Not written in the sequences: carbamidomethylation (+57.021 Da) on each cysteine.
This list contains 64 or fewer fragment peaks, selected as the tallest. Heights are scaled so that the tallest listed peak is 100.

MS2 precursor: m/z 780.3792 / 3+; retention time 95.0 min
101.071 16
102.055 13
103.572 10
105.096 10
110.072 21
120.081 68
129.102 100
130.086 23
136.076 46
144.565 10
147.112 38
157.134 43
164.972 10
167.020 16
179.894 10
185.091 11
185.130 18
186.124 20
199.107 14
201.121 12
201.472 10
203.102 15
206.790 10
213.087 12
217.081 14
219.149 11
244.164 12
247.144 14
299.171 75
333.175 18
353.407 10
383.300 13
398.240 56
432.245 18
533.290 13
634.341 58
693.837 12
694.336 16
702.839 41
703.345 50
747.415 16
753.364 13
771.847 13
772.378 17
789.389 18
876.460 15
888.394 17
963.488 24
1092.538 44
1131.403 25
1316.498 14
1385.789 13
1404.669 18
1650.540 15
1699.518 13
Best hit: AINVYGTSEPSQESELTTVGEK
Assignment confidence: high
Not ruled out: nothing close
PTMs: none | Precursor mass error: -0.8 ppm | Bond coverage: 13 of 21 | Protein match: Myosin light chain kinase, smooth muscle (MYLK, Q15746) | Residues: 1406-1427 | Taxon: Homo sapiens | Neutral mass: 2338.116 Da
Marked peaks:
y1-H2O	129.102
b3	299.171
y6	634.341
b4	398.240
y13^2 iso1	703.345
Y immonium	136.076
y10	1092.538
a2	157.134
y13^2	702.839
y1	147.112
y9	963.488
y1-NH3	130.086
y13	1404.669
y3	333.175
y4	432.245
b8-NH3	789.389
b2	185.130
y13-NH3^2	694.336
y7	747.415
Q immonium	101.071
int(TT)	203.102
y8	876.460
int(SE)	217.081
y5	533.290
E immonium	102.055
int(TV)	201.121
y13-H2O^2	693.837
int(PS)	185.091

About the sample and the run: Biological source: Homo sapiens. Conditions of this sample: method: Q Exactive, LC-MS/MS. Proteins were subjected to digestion with trypsin. Which fragmentation method? HCD.